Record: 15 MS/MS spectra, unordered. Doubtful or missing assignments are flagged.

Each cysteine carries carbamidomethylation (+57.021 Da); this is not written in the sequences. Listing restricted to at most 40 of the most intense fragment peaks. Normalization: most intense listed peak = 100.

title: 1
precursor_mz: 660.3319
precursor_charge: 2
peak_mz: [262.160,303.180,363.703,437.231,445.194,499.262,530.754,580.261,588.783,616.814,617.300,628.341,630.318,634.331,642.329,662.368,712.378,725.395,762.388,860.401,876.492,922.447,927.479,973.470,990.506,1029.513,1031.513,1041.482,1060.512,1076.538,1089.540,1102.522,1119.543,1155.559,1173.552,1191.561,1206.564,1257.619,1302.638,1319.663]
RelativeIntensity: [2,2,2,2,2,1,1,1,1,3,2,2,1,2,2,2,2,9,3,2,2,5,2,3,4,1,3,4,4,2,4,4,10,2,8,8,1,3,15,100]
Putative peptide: no peptide assigned

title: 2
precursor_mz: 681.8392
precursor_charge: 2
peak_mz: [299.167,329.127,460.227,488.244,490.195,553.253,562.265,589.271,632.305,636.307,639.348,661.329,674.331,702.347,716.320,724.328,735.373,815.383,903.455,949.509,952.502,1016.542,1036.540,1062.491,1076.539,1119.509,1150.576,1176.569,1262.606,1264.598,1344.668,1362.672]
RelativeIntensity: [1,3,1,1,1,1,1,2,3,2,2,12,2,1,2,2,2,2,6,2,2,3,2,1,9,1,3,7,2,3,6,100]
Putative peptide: VSCLEIPGPSGPK with a sodium ion in place of a proton (+21.982 Da) (unlocalised) (confidence 0.90)
Species: Homo sapiens
Fragment annotation:
mz,ion
639.348,y7
903.455,y9
1016.542,y10
1176.569,y11
632.305,y12++
460.227,b4
724.328,b6
1062.491,b10
1119.509,b11
329.127,b3-H2O
1362.672,prec

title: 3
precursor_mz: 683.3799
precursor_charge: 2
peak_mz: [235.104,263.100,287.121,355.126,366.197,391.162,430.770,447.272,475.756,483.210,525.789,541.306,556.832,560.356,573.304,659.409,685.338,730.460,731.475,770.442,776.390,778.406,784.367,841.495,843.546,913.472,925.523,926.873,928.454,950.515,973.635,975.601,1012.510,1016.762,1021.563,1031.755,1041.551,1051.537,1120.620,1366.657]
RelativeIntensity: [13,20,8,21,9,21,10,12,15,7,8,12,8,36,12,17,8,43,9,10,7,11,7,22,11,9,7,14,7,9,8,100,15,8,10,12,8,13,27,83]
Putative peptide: DFQPVLHLVALN (confidence 0.45)
Fragment annotation:
mz,ion
975.601,y9
263.100,b2
391.162,b3
950.515,b8
475.756,b8++
1120.620,b10
235.104,a2
447.272,internal PVLH
560.356,internal PVLHL

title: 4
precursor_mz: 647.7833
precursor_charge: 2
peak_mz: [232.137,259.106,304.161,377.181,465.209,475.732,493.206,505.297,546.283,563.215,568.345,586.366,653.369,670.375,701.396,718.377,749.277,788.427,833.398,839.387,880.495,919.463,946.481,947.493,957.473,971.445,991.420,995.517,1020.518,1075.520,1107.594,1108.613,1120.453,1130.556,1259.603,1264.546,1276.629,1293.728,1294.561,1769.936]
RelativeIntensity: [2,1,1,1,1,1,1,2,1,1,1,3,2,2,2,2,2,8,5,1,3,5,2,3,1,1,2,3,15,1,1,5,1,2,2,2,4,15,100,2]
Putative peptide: VSDFYDIEER with a sodium ion in place of a proton (+21.982 Da) (unlocalised) (confidence 0.40)
Fragment annotation:
mz,ion
304.161,y2
546.283,y4
971.445,y7
749.277,b6
991.420,b8
1120.453,b9
1294.561,prec

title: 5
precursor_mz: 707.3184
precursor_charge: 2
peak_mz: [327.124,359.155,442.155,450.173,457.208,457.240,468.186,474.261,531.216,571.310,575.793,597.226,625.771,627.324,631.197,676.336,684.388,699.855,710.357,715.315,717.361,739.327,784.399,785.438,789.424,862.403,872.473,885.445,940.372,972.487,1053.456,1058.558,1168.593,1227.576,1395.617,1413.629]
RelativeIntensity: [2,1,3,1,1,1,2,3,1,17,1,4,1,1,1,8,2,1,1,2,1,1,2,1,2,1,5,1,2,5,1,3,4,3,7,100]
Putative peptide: QS[Dehydrated]EDSTFYLGER (confidence 0.15); else QSED[Dehydrated]STFYLGER (confidence 0.15); else QSE[Dehydrated]DSTFYLGER (confidence 0.10)
Fragment annotation for the leading candidate:
mz,ion
474.261,y4
784.399,y6
885.445,y7
972.487,y8
327.124,b3
442.155,b4
940.372,b8
1053.456,b9
457.240,y4-NH3
1413.629,prec

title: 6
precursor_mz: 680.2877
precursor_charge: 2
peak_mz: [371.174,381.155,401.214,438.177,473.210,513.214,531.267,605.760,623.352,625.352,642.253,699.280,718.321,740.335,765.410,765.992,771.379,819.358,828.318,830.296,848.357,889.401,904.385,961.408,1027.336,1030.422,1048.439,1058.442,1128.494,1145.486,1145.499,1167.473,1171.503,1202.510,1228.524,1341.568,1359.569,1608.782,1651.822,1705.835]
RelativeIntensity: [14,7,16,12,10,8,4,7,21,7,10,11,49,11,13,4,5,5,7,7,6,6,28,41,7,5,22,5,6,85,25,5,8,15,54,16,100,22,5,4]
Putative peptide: [Delta:H(2)C(2)]-MGPSGGEGMEPER (confidence 0.85)
Backbone bonds with an ion: 9 of 12
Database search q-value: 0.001
Species: Homo sapiens
Residues the ladder does not order: M9-E10, P11-R13
Fragment annotation:
mz,ion
401.214,y3
718.321,y6
904.385,y8
961.408,y9
1048.439,y10
1145.486,y11
1202.510,y12
513.214,b6
642.253,b7
699.280,b8
1030.422,y10-H2O
381.155,b4-H2O
438.177,b5-H2O
1359.569,prec

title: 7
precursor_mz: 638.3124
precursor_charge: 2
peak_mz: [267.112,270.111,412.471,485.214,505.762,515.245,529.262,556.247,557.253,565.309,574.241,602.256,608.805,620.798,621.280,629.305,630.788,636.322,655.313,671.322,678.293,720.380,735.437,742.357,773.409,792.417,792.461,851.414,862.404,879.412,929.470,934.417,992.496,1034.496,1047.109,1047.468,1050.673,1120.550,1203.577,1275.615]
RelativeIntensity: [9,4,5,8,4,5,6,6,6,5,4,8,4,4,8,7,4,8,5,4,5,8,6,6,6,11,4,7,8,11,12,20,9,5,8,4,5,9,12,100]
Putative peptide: AFEHAVSHLQH (confidence 0.99)
Chemical formula: C57H82N18O16
Backbone bonds with an ion: 8 of 10
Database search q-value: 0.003
Species: Homo sapiens
Residues the ladder does not order: A1-F2, E3-H4
Fragment annotation:
mz,ion
720.380,y6
529.262,y9++
485.214,b4
556.247,b5
655.313,b6
742.357,b7
879.412,b8
992.496,b9
1120.550,b10
267.112,y2-NH3
773.409,y7-H2O
851.414,a8
629.305,prec-H2O++
1275.615,prec

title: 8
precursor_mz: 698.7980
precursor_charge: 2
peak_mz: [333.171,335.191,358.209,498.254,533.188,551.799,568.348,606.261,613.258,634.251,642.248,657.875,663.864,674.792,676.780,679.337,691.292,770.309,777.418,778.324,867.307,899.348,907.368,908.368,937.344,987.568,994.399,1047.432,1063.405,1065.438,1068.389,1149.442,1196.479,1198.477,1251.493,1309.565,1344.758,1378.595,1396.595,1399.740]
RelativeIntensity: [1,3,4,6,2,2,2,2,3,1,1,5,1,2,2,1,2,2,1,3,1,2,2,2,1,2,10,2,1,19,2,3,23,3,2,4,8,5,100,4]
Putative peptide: SLMASEEEYSTK with a sodium ion in place of a proton (+21.982 Da) (unlocalised) (confidence 0.90)
Fragment annotation:
mz,ion
335.191,y3
498.254,y4
778.324,y6
907.368,y7
994.399,y8
1065.438,y9
1196.479,y10
1309.565,y11
770.309,b7
899.348,b8
1149.442,b10
1047.432,y9-H2O
1396.595,prec
908.368,y7 isotope

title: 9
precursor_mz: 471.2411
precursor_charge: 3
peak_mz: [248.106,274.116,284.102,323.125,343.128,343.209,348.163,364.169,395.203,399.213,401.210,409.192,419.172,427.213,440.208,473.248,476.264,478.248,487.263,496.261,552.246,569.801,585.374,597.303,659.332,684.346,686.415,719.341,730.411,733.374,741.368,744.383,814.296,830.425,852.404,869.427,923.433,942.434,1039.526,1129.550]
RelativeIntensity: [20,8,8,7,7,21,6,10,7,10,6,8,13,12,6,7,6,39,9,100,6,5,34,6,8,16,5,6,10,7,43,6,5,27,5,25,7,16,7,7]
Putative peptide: AFGPGLQGGS[Dehydrated]AGSPAR (confidence 0.35)
Fragment annotation:
mz,ion
343.209,y3
487.263,y5
684.346,y8
741.368,y9
869.427,y10
1039.526,y12
597.303,y14++
852.404,y10-NH3

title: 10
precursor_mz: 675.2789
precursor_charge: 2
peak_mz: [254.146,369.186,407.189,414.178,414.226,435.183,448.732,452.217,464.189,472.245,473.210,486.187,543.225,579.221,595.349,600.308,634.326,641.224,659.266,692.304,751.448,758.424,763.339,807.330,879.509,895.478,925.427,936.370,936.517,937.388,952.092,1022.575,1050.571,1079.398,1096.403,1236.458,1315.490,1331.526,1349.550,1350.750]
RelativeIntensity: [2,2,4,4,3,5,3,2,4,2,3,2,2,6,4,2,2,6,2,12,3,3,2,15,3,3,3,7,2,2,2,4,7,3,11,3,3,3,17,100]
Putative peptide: [Delta:H(2)C(2)]-LNCEDIDECR (confidence 0.70)
Fragment annotation:
mz,ion
464.189,y3
579.221,y4
692.304,y5
807.330,y6
936.370,y7
1096.403,y8
254.146,b2
414.178,b3
543.225,b4
1079.398,y8-NH3
641.224,b5-NH3
1349.550,prec

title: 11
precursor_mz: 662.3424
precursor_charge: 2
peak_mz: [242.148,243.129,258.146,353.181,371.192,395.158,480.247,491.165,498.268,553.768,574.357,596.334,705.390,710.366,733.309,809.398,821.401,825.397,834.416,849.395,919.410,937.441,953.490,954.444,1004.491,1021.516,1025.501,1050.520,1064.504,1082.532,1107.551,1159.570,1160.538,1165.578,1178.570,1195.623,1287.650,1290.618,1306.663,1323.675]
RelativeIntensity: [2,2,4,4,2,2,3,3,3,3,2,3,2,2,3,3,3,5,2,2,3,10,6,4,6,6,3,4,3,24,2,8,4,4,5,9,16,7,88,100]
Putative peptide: QLEDELVSLQK and a sodium ion in place of a proton (+21.982 Da), position not fixed by the fragments (confidence 0.90)
Species: Homo sapiens
Fragment annotation:
mz,ion
574.357,y5
953.490,y8
1082.532,y9
1195.623,y10
242.148,b2
371.192,b3
849.395,b7
258.146,y2-NH3
353.181,b3-H2O
1160.538,b10-NH3
821.401,a7
1323.675,prec

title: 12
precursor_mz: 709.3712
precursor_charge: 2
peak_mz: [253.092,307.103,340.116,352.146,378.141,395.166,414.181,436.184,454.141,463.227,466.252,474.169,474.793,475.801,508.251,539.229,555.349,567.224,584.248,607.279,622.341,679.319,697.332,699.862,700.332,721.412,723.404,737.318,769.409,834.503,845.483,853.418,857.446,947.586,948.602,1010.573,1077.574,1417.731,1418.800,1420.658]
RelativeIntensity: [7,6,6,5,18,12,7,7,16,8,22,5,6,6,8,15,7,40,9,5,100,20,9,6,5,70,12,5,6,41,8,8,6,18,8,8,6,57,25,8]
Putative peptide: AGN[Ammonia-loss]NMLLVGVHGPR (confidence 0.20); else AGNN[Ammonia-loss]MLLVGVHGPR (confidence 0.20)
Fragment annotation for the leading candidate:
mz,ion
466.252,y4
622.341,y6
721.412,y7
834.503,y8
947.586,y9
584.248,b6
697.332,b7
853.418,b9
454.141,b5-NH3
567.224,b6-NH3
679.319,b7-H2O
1417.731,prec

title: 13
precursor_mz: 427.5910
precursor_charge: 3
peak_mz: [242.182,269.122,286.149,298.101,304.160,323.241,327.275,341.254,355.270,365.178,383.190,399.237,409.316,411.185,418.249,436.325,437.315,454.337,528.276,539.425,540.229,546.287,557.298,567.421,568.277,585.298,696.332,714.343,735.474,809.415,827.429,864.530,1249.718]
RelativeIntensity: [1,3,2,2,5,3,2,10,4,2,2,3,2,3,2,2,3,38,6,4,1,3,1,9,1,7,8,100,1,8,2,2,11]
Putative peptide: no confident match

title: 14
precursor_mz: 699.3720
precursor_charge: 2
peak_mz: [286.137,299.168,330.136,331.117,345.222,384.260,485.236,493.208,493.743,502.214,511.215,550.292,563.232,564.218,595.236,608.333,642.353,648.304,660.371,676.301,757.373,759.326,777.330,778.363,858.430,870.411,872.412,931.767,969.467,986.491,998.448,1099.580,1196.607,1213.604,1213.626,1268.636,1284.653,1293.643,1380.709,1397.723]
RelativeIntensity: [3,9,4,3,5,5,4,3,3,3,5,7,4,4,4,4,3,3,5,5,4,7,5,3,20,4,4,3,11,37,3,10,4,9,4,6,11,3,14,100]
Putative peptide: IANLQTD[Dehydrated]LSDGLR (confidence 0.55); else IANLQT[Dehydrated]DLSDGLR (confidence 0.10); else IANLQTDLS[Dehydrated]DGLR (confidence 0.10); else IANLQTDLSD[Dehydrated]GLR (confidence 0.10)
Species: Homo sapiens
Fragment annotation for the leading candidate:
mz,ion
345.222,y3
660.371,y6
757.373,y7
858.430,y8
986.491,y9
493.743,y9++
1099.580,y10
550.292,y10++
1213.626,y11
1284.653,y12
299.168,b3
642.353,y6-H2O
969.467,y9-NH3
485.236,y9-NH3++
1196.607,y11-NH3
286.137,internal DGL

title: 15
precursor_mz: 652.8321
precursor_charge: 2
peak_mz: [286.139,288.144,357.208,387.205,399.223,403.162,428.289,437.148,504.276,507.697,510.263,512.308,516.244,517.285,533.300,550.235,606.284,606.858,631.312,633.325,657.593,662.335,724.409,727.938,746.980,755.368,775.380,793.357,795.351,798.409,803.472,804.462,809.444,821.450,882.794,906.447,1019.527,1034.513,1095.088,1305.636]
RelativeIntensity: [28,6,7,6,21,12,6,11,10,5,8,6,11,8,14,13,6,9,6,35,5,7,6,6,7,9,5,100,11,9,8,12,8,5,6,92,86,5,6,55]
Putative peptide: DGIILCEFIN[Ammonia-loss]K (confidence 0.70)
Fragment annotation:
mz,ion
357.208,y3
504.276,y4
633.325,y5
793.357,y6
906.447,y7
1019.527,y8
510.263,y8++
286.139,b3
399.223,b4
512.308,b5
387.205,internal ILC
403.162,internal LCE
437.148,internal CEF
550.235,internal LCEF

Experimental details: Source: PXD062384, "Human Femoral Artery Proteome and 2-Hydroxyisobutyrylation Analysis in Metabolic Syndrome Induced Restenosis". Organism(s): Homo sapiens. The protease here was trypsin. Mass spectrometer: timsTOF Pro. Fragments with a clear isotope pattern were recalculated as singly charged ions.